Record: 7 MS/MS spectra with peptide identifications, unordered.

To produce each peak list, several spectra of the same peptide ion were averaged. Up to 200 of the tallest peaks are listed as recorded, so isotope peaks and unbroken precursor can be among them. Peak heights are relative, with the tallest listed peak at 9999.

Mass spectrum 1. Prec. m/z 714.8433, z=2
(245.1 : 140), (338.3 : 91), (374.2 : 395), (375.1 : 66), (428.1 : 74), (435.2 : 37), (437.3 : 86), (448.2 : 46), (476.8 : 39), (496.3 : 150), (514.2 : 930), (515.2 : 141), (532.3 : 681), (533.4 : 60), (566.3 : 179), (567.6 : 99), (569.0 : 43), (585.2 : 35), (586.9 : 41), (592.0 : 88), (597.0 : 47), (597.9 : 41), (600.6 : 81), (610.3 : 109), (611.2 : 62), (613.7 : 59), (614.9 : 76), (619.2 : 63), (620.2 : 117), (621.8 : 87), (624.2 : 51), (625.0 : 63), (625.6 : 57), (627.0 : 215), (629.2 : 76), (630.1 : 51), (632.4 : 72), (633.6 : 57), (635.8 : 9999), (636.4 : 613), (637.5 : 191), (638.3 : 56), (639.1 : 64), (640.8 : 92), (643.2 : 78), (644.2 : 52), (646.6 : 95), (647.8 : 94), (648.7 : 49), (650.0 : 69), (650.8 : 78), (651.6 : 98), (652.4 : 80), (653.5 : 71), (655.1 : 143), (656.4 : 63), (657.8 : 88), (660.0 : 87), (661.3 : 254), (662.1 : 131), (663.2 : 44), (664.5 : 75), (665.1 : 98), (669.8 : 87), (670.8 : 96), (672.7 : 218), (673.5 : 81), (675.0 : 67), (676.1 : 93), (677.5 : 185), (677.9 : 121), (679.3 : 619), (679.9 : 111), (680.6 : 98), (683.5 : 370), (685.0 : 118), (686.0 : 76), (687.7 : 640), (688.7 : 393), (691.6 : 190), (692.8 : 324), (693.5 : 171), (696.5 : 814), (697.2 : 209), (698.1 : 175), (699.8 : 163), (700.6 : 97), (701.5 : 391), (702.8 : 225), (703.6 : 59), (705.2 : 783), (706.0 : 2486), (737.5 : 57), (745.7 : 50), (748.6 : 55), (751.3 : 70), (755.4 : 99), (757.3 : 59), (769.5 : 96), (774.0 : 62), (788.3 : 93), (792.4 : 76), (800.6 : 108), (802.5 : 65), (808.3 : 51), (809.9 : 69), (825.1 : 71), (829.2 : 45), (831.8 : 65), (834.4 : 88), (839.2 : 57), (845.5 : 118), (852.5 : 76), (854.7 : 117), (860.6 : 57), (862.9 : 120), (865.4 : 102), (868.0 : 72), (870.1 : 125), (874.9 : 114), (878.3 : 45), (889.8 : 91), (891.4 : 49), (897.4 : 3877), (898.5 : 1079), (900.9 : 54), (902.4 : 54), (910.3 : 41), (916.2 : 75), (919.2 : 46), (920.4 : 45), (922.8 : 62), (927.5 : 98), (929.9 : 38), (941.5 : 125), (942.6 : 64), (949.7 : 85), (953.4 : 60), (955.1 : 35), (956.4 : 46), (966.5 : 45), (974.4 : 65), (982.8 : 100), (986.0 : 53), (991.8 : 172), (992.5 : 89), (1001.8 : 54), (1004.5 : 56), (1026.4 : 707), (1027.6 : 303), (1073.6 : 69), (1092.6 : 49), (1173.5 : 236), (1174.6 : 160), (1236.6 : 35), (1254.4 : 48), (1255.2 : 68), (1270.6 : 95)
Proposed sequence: GTPFEPYAEVYR
Match probability: 99%
Modifications: none | Calculated monoisotopic mass: 1427.6721 Da | Bonds covered: 4 of 11 | Stretches of unproven order: G1-T2, P6-R12
Peaks accounted for:
| m/z | ion |
|---|---|
| 514.2 | b5-H2O |
| 515.2 | b5-H2O iso1 |
| 532.3 | b5 |
| 533.4 | b5 iso1 |
| 627.0 | y10-H2O^2 |
| 635.8 | y10^2 |
| 706.0 | precursor-H2O^2 |
| 897.4 | y7 |
| 898.5 | y7 iso1 |
| 1026.4 | y8 |
| 1027.6 | y8 iso1 |
| 1173.5 | y9 |
| 1174.6 | y9 iso1 |

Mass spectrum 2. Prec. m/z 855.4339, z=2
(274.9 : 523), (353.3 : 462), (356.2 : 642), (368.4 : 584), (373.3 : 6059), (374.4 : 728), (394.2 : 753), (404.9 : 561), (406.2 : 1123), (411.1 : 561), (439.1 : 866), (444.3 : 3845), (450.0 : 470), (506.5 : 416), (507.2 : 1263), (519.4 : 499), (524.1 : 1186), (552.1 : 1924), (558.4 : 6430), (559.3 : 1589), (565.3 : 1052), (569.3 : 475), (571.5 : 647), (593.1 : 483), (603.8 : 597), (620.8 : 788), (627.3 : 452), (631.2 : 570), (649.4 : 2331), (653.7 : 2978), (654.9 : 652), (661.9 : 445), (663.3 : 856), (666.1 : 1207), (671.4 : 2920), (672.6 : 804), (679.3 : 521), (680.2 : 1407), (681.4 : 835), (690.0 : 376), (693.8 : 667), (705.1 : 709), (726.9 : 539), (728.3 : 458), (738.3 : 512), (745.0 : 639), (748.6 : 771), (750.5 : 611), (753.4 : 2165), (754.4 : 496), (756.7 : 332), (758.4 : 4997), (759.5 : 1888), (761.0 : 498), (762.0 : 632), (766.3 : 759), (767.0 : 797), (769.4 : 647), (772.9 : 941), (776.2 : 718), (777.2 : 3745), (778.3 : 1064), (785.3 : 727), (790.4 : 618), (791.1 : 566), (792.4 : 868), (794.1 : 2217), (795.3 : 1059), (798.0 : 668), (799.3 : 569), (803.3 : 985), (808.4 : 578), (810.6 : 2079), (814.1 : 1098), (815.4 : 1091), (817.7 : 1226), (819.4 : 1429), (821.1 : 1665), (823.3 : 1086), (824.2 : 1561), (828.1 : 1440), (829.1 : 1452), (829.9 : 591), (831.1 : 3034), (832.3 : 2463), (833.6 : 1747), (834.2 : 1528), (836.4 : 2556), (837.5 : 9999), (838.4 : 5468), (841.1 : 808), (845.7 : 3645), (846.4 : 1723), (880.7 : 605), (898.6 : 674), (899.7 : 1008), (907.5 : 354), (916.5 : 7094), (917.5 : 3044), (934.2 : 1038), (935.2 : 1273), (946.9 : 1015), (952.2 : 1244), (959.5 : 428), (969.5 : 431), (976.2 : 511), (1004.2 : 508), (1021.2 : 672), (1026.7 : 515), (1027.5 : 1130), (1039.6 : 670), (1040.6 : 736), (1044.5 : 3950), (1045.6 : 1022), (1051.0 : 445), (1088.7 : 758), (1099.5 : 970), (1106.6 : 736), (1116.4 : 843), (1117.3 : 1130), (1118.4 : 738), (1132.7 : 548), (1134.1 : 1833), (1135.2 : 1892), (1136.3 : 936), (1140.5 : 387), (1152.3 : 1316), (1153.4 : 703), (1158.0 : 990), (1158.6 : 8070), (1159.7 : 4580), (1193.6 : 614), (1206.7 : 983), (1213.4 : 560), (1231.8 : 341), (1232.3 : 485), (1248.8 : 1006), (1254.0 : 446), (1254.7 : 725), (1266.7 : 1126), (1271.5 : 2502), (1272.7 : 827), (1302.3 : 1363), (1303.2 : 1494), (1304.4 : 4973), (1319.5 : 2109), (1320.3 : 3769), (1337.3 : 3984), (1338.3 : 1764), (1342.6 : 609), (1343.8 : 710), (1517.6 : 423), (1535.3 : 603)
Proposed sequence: FGYALNQGTSINAPTR
Match probability: 99%
Modifications: none | Calculated monoisotopic mass: 1708.8533 Da | Bonds covered: 11 of 15 | Stretches of unproven order: F1-G2, G8-T9, P14-R16
Peaks accounted for:
| m/z | ion |
|---|---|
| 356.2 | y3-NH3 |
| 373.3 | y3 |
| 374.4 | y3 iso1 |
| 439.1 | b4 |
| 444.3 | y4 |
| 552.1 | b5 |
| 558.4 | y5 |
| 559.3 | y5 iso1 |
| 649.4 | b6-NH3 |
| 666.1 | b6 |
| 671.4 | y6 |
| 672.6 | y6 iso1 |
| 753.4 | y14^2 |
| 758.4 | y7 |
| 759.5 | y7 iso1 |
| 846.4 | precursor-H2O^2 |
| 916.5 | y9 |
| 917.5 | y9 iso1 |
| 1027.5 | y10-NH3 |
| 1039.6 | b10 |
| 1044.5 | y10 |
| 1045.6 | y10 iso1 |
| 1140.5 | y11-H2O |
| 1158.6 | y11 |
| 1159.7 | y11 iso1 |
| 1254.7 | y12-NH3 |
| 1266.7 | b12 |
| 1271.5 | y12 |
| 1272.7 | y12 iso1 |
| 1342.6 | y13 |

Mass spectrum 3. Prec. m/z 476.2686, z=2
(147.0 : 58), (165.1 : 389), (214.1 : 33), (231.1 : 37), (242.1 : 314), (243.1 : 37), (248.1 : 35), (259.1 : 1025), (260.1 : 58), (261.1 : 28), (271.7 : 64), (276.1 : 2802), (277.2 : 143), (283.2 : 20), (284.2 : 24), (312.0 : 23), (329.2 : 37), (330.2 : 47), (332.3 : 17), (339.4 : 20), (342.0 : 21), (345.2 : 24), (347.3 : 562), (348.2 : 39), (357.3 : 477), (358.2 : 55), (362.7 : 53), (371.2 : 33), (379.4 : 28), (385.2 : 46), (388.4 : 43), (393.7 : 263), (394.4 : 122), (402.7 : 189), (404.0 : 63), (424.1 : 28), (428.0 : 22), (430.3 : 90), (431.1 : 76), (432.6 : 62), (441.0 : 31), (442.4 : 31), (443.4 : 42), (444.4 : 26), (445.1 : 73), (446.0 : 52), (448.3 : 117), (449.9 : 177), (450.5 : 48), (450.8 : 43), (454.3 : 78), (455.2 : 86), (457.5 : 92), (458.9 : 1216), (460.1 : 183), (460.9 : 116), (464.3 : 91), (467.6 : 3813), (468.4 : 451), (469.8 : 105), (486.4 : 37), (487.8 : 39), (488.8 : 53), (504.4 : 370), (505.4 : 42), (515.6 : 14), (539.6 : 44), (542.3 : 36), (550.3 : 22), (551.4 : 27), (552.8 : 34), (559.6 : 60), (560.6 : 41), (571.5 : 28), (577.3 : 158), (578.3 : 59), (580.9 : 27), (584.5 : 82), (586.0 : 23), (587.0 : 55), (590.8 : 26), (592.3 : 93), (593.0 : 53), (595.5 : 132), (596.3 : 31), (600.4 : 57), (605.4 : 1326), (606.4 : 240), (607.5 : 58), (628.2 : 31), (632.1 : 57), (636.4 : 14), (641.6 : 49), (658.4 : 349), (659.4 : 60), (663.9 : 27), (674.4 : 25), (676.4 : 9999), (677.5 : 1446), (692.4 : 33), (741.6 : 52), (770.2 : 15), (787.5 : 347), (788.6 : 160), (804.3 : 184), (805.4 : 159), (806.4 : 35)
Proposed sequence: FQATFPLK
Match probability: 99%
Modifications: none | Calculated monoisotopic mass: 950.5226 Da | Bonds covered: 4 of 7 | Stretches of unproven order: F1-Q2, P6-K8
Peaks accounted for:
| m/z | ion |
|---|---|
| 242.1 | y2-H2O |
| 259.1 | b2-NH3 |
| 276.1 | b2 |
| 347.3 | b3 |
| 357.3 | y3 |
| 358.2 | y3 iso1 |
| 393.7 | y7-H2O^2 |
| 467.6 | precursor-H2O^2 |
| 504.4 | y4 |
| 505.4 | y4 iso1 |
| 605.4 | y5 |
| 606.4 | y5 iso1 |
| 658.4 | y6-H2O |
| 659.4 | y6-H2O iso1 |
| 676.4 | y6 |
| 677.5 | y6 iso1 |

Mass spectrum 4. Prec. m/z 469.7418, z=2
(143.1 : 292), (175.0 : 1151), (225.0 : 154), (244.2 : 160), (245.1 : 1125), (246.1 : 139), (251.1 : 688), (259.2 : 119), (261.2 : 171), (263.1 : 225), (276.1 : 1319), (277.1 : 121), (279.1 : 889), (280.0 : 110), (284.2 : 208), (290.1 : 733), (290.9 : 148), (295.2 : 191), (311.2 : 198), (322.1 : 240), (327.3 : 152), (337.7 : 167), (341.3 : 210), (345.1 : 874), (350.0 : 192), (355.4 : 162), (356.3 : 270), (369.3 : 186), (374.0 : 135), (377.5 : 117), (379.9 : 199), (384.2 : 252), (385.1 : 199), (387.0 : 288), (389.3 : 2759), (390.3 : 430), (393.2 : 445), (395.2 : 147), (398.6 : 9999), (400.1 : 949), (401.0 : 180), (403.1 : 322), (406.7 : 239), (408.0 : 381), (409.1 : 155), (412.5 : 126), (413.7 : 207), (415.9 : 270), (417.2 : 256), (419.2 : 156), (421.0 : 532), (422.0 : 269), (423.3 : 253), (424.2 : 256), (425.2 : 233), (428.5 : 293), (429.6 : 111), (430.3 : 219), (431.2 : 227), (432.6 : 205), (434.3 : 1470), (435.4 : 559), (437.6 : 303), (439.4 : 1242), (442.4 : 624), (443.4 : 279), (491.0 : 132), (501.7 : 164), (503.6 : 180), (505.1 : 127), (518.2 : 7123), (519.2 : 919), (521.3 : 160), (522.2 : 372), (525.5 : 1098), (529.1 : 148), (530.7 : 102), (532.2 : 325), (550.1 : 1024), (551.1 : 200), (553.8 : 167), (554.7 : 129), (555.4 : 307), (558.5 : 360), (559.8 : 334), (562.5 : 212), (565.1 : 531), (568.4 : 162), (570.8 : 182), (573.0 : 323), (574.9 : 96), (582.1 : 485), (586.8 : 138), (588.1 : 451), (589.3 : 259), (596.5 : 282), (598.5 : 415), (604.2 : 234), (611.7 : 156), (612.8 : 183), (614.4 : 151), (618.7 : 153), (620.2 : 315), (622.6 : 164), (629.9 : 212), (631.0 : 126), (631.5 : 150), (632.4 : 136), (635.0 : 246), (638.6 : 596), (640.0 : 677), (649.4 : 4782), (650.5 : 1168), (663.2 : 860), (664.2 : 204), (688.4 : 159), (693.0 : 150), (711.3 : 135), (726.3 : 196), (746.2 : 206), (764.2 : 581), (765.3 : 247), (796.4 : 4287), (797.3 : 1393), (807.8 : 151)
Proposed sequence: AAFMEITR
Match probability: 99%
Modifications: none | Calculated monoisotopic mass: 937.4691 Da | Bonds covered: 7 of 7 | Stretches of unproven order: none
Peaks accounted for:
| m/z | ion |
|---|---|
| 143.1 | b2 |
| 175.0 | y1 |
| 276.1 | y2 |
| 290.1 | b3 |
| 389.3 | y3 |
| 390.3 | y3 iso1 |
| 398.6 | y6^2 |
| 403.1 | b4-H2O |
| 421.0 | b4 |
| 434.3 | y7^2 |
| 518.2 | y4 |
| 519.2 | y4 iso1 |
| 532.2 | b5-H2O |
| 550.1 | b5 |
| 551.1 | b5 iso1 |
| 649.4 | y5 |
| 650.5 | y5 iso1 |
| 663.2 | b6 |
| 664.2 | b6 iso1 |
| 746.2 | b7-H2O |
| 764.2 | b7 |
| 765.3 | b7 iso1 |
| 796.4 | y6 |
| 797.3 | y6 iso1 |

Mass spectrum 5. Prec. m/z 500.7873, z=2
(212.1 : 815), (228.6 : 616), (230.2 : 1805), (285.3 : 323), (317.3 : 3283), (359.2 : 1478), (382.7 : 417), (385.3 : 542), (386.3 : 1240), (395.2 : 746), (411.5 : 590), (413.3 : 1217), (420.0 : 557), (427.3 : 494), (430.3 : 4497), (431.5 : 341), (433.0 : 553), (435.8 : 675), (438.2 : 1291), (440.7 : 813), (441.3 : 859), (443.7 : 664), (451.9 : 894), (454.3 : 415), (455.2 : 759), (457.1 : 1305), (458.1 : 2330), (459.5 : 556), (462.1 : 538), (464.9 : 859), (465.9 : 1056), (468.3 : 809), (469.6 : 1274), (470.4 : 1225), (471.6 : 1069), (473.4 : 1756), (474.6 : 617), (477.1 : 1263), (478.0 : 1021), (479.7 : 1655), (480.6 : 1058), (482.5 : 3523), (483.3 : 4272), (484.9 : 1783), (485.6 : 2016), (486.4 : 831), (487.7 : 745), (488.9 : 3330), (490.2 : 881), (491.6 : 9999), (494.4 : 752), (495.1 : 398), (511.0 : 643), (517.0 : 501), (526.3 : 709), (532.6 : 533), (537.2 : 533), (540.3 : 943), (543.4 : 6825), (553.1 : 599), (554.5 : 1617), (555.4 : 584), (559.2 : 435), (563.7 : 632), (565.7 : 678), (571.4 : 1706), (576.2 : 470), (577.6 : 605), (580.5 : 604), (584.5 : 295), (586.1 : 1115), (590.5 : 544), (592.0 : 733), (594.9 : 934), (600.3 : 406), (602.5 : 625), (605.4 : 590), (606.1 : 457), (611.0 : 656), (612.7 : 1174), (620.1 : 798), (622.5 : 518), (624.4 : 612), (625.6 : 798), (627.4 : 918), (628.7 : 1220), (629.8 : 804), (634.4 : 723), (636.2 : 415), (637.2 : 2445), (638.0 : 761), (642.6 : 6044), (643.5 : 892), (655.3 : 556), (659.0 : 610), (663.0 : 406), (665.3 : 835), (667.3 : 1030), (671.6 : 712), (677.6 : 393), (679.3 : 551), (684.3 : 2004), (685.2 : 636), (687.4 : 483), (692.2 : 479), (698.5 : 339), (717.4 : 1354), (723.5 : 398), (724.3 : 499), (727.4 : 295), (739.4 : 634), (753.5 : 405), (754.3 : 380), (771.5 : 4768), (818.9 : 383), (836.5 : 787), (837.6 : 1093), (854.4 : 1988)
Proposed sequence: DNEVIIGLK
Match probability: 99%
Modifications: none | Calculated monoisotopic mass: 999.5601 Da | Bonds covered: 6 of 8 | Stretches of unproven order: D1-N2, G7-L8
Peaks accounted for:
| m/z | ion |
|---|---|
| 212.1 | b2-H2O |
| 230.2 | b2 |
| 317.3 | y3 |
| 359.2 | b3 |
| 386.3 | y7^2 |
| 413.3 | y4-NH3 |
| 430.3 | y4 |
| 458.1 | b4 |
| 491.6 | precursor-H2O^2 |
| 543.4 | y5 |
| 571.4 | b5 |
| 642.6 | y6 |
| 643.5 | y6 iso1 |
| 667.3 | b6-NH3 |
| 684.3 | b6 |
| 685.2 | b6 iso1 |
| 753.5 | y7-H2O |
| 771.5 | y7 |
| 836.5 | b8-H2O |
| 854.4 | b8 |

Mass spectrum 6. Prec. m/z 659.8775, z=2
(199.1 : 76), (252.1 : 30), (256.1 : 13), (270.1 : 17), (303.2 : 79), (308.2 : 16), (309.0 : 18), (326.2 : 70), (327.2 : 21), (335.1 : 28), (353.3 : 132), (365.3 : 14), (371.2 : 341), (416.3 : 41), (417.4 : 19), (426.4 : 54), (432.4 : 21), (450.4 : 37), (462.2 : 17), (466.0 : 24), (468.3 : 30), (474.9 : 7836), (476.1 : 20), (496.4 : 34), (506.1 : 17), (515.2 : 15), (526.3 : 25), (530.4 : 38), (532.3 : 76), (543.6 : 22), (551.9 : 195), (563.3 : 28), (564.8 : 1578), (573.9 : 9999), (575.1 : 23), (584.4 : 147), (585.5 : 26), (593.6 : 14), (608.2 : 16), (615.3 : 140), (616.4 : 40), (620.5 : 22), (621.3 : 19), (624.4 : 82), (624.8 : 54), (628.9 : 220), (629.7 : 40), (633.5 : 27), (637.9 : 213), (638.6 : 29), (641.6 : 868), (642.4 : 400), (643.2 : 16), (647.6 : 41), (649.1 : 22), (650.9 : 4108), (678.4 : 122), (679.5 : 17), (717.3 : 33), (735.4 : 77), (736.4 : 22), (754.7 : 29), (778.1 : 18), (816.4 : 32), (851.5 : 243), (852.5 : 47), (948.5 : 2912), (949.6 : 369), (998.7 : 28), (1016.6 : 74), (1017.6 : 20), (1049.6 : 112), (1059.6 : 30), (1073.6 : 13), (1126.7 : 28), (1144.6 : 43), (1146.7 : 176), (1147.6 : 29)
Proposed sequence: ATPTPPIGPALGAR
Match probability: 99%
Modifications: none | Calculated monoisotopic mass: 1317.7405 Da | Bonds covered: 4 of 13 | Stretches of unproven order: A1-T2, P3-T4, P6-I7, G8-R14
Peaks accounted for:
| m/z | ion |
|---|---|
| 371.2 | b4 |
| 474.9 | y10^2 |
| 564.8 | y12-H2O^2 |
| 573.9 | y12^2 |
| 641.6 | y7 |
| 642.4 | y7 iso1 |
| 650.9 | precursor-H2O^2 |
| 851.5 | y9 |
| 852.5 | y9 iso1 |
| 948.5 | y10 |
| 949.6 | y10 iso1 |

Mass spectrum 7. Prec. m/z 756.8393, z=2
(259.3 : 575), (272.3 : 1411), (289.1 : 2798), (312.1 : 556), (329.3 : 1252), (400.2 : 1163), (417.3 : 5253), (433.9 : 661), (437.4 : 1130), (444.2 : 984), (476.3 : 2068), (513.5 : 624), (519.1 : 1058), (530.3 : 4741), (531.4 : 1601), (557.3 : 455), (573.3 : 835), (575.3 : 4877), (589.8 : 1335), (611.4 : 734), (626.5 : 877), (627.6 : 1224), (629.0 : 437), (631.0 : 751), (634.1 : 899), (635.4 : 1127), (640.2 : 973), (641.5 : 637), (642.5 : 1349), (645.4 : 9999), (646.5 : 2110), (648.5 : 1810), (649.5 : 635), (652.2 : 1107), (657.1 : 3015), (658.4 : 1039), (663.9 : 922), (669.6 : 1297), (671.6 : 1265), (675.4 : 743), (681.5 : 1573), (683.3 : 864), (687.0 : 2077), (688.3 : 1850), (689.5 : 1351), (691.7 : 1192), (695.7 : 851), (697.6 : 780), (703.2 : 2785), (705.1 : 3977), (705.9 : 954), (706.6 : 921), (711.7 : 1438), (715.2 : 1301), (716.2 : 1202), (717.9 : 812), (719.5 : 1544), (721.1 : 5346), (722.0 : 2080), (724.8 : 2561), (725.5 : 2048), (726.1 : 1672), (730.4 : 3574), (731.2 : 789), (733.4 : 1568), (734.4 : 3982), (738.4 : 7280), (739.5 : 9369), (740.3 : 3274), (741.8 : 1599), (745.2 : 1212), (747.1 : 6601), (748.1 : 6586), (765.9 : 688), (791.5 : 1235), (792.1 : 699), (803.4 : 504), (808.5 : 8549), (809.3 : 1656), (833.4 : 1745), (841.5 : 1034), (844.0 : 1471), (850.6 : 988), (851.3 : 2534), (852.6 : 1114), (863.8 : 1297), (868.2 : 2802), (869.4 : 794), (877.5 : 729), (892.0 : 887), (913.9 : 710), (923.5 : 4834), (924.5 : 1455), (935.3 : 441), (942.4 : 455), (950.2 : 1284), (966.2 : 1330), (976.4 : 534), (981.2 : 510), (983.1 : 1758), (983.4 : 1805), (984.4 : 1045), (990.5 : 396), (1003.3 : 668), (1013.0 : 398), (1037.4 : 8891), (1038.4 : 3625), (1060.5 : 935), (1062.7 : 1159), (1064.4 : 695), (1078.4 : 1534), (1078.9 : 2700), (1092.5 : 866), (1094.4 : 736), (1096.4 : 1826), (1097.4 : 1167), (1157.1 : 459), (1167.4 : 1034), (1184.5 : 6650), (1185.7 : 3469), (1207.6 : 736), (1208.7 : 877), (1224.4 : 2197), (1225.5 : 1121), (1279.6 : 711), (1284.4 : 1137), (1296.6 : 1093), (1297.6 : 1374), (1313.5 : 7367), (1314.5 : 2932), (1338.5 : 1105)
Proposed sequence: AQEFNDYDLQNR
Match probability: 99%
Modifications: none | Calculated monoisotopic mass: 1511.6641 Da | Bonds covered: 10 of 11 | Stretches of unproven order: A1-Q2
Peaks accounted for:
| m/z | ion |
|---|---|
| 289.1 | y2 |
| 312.1 | b3-NH3 |
| 329.3 | b3 |
| 400.2 | y3-NH3 |
| 417.3 | y3 |
| 476.3 | b4 |
| 530.3 | y4 |
| 531.4 | y4 iso1 |
| 573.3 | b5-NH3 |
| 645.4 | y5 |
| 646.5 | y5 iso1 |
| 688.3 | b6-NH3 |
| 705.1 | b6 |
| 705.9 | b6 iso1 |
| 808.5 | y6 |
| 851.3 | b7-NH3 |
| 868.2 | b7 |
| 923.5 | y7 |
| 924.5 | y7 iso1 |
| 983.4 | b8 |
| 984.4 | b8 iso1 |
| 1037.4 | y8 |
| 1038.4 | y8 iso1 |
| 1078.4 | b9-H2O |
| 1096.4 | b9 |
| 1097.4 | b9 iso1 |
| 1184.5 | y9 |
| 1185.7 | y9 iso1 |
| 1207.6 | b10-NH3 |
| 1224.4 | b10 |
| 1225.5 | b10 iso1 |
| 1313.5 | y10 |
| 1314.5 | y10 iso1 |
| 1338.5 | b11 |

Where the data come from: Derived from Schizosaccharomyces pombe. MS2 fragmentation method: CID. Fragment m/z values are accurate only to about 0.5.